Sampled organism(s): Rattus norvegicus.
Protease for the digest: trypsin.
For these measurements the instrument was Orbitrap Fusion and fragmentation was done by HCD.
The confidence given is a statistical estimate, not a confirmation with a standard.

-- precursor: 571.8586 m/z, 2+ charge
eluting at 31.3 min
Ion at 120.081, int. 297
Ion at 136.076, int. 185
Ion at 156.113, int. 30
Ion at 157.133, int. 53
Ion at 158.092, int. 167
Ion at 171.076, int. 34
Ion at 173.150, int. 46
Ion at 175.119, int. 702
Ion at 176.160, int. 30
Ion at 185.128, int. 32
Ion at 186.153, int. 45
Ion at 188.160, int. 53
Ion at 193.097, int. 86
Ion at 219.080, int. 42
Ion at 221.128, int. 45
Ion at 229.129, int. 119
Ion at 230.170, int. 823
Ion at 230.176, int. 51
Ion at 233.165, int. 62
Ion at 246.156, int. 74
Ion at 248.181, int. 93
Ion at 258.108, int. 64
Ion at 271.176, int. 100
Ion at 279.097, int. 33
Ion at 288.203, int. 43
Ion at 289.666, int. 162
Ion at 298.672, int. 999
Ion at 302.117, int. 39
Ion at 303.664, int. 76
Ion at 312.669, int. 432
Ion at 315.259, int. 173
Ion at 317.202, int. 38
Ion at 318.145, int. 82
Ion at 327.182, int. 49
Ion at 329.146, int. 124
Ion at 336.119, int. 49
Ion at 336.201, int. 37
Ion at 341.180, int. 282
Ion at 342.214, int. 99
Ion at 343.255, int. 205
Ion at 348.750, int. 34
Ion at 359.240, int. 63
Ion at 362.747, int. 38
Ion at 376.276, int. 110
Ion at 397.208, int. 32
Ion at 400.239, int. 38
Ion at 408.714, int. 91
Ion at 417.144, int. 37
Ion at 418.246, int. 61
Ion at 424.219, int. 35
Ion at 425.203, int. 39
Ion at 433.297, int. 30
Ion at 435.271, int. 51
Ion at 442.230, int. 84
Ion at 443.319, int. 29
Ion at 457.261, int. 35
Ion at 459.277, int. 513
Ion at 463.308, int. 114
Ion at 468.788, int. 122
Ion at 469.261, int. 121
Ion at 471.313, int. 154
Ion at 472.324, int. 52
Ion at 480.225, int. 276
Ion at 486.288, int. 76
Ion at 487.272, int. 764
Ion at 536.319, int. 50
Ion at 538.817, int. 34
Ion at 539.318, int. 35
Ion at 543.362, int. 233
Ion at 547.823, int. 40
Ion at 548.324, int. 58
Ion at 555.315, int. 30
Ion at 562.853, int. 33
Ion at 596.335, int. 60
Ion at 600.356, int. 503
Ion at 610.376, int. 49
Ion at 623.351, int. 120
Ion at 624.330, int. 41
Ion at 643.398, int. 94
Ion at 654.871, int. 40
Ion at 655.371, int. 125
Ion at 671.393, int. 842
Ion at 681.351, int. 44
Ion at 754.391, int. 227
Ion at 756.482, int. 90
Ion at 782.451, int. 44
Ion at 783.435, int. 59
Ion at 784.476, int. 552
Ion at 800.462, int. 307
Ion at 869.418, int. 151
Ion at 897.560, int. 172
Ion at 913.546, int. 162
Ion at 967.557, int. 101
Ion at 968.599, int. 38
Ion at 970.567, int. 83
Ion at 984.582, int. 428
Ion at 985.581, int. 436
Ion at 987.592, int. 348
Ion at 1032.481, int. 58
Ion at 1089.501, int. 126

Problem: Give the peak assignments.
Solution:
158.092: y1-NH3
175.119: y1
229.129: y2-NH3
230.170: cleaved tag
246.156: y2
315.259: a1
329.146: int. QEA
342.214: y3-NH3
343.255: b1
359.240: y3
442.230: int. QEAI
443.319: a2
471.313: b2
472.324: y4
543.362: y5
562.853: prec-H2O²⁺
600.356: b3
643.398: a4
655.371: y6-NH3
671.393: b4
756.482: a5
782.451: y7-H2O
783.435: y7-NH3
784.476: b5
800.462: y7
897.560: b6
968.599: b7

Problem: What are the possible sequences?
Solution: [TMT6plex]-IQEAILAR (confident, 99%)

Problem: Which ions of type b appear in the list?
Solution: b1, b2, b3, b4, b5, b6 and b7.

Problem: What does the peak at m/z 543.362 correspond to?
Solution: The ion observed at m/z 543.362 is y5. It represents the last 5 residues (AILAR), charge 1+.

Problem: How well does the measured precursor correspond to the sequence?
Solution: The expected m/z is 571.8584, making the error +0.4 ppm.

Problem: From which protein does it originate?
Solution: Spectrin repeat containing nuclear envelope protein 1 (Syne1, A0ABK0LEP2), residues 4654 to 4661 (other genes whose proteins hold it: 1).